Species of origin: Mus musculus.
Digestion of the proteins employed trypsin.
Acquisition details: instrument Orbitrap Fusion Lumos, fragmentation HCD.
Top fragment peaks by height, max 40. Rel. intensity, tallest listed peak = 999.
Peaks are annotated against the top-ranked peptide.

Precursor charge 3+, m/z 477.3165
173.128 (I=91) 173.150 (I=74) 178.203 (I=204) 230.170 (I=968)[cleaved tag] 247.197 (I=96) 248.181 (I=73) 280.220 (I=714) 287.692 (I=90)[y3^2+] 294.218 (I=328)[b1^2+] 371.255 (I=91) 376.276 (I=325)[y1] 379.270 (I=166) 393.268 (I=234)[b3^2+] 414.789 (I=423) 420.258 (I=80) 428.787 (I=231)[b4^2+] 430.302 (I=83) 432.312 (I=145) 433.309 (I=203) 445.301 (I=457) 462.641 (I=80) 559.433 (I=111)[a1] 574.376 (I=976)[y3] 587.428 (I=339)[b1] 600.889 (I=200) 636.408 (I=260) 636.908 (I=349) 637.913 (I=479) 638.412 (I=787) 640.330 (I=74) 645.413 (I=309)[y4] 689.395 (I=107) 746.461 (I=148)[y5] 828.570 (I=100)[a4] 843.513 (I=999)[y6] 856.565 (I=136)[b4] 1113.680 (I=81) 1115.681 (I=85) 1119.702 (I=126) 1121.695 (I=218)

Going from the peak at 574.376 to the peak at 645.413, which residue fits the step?
Peak-to-peak difference 71.037; matches alanine (A), residue mass 71.037.

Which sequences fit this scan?
[TMT6plex]-K[TMT6plex]PTAPTK[TMT6plex] (confident, 99%)

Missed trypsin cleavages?
None present.

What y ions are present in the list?
y1, y3, y4, y5 and y6.

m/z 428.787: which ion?
The ion at m/z 428.787 is b4^2+, corresponding to the first 4 residues (KPTA), charge 2+.

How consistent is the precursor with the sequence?
Compared with the calculated m/z (477.3164), the error amounts to +0.3 ppm.